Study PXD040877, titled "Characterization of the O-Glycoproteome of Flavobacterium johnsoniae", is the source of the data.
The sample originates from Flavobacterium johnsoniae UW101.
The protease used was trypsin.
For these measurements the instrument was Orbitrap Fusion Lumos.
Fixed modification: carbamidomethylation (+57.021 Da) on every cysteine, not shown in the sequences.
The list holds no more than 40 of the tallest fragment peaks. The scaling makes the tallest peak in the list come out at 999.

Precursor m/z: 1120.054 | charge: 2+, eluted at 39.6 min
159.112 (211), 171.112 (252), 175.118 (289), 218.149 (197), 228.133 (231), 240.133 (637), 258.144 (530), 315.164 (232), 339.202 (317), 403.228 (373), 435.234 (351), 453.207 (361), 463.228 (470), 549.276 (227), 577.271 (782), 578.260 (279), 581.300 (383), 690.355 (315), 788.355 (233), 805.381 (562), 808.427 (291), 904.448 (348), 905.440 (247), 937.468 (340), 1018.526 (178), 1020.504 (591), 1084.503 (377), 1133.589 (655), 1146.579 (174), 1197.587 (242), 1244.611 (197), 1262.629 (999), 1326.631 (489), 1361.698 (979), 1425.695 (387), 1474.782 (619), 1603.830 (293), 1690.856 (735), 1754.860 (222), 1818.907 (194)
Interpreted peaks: 175.118 = y1, 453.207 = y3, 581.300 = y4, 808.427 = y6, 937.468 = y7, 1084.503 = y8, 1197.587 = y9, 1326.631 = y10, 1425.695 = y11, 1754.860 = y14, 171.112 = b2, 258.144 = b3, 1020.504 = y8-CH4SO, 1133.589 = y9-CH4SO, 1262.629 = y10-CH4SO, 1361.698 = y11-CH4SO, 1474.782 = y12-CH4SO, 1603.830 = y13-CH4SO, 1690.856 = y14-CH4SO, 1818.907 = y15-CH4SO, 240.133 = b3-H2O, 339.202 = b4-H2O, 315.164 = internal SVQ
Shortlist:
  GISVQSELVEIM[Oxidation]ENIKYN[Deamidated]R: 85%
PTMs: oxidation on M12 and deamidation on N18
Formula: C96H159N25O34S
Explained intensity: 66%
Taxon: Flavobacterium johnsoniae
Measured neutral mass: 2238.093 Da